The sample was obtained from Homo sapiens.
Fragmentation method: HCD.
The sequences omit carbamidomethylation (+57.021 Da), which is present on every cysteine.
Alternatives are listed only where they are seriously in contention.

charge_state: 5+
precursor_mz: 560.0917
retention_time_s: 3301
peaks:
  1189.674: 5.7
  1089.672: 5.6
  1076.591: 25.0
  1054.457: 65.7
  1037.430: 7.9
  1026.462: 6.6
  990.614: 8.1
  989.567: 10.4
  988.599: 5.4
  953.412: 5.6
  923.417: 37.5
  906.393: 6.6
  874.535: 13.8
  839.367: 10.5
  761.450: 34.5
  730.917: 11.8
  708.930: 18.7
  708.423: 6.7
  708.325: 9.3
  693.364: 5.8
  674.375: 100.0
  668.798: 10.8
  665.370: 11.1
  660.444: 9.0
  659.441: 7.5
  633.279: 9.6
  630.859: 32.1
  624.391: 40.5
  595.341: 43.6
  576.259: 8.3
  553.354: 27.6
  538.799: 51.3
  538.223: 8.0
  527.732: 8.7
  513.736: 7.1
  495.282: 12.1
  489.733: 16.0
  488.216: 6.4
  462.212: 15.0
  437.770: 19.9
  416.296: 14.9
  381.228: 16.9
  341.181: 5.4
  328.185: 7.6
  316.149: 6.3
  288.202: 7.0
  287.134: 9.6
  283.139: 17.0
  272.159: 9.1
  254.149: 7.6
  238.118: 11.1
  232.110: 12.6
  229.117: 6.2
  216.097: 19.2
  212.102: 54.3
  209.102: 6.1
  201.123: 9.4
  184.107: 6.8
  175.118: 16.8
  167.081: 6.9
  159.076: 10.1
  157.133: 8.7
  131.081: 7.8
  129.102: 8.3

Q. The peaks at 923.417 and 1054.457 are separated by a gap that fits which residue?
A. The difference is 131.040, which corresponds to methionine (M), residue mass 131.040.

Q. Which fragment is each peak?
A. 175.118 -> y1, 288.202 -> y2, 416.296 -> y3, 553.354 -> y4, 624.391 -> y5, 761.450 -> y6, 381.228 -> y6++, 874.535 -> y7, 437.770 -> y7++, 989.567 -> y8, 495.282 -> y8++, 1076.591 -> y9, 538.799 -> y9++, 1189.674 -> y10, 595.341 -> y10++, 630.859 -> y11++, 674.375 -> y12++, 730.917 -> y13++, 216.097 -> b2, 287.134 -> b3, 693.364 -> b7, 923.417 -> b9, 462.212 -> b9++, 1054.457 -> b10, 527.732 -> b10++, 576.259 -> b11++, 633.279 -> b12++, 668.798 -> b13++, 665.370 -> y12-H2O++, 906.393 -> b9-NH3, 1037.430 -> b10-NH3, 1026.462 -> a10, 131.081 -> int. SA-CO, 159.076 -> int. SA, 184.107 -> int. PN-CO, 201.123 -> int. LS, 209.102 -> int. AH, 212.102 -> int. PN, 229.117 -> int. DL, 254.149 -> int. ALS-H2O, 272.159 -> int. ALS, 283.139 -> int. PNA, 316.149 -> int. LSD

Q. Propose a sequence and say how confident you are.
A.
1. TNAVAHVDDMPNALSALSDLHAHKLR: near certain, 99%

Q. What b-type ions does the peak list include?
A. b2, b3, b7, b9, b10, b11, b12 and b13.

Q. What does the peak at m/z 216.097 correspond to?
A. m/z 216.097 is labelled b2, which refers to the first 2 residues (TN), charge 1+.

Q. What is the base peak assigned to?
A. The identity of the m/z 674.375 peak is y12++: the last 12 residues (SALSDLHAHKLR), charge 2+.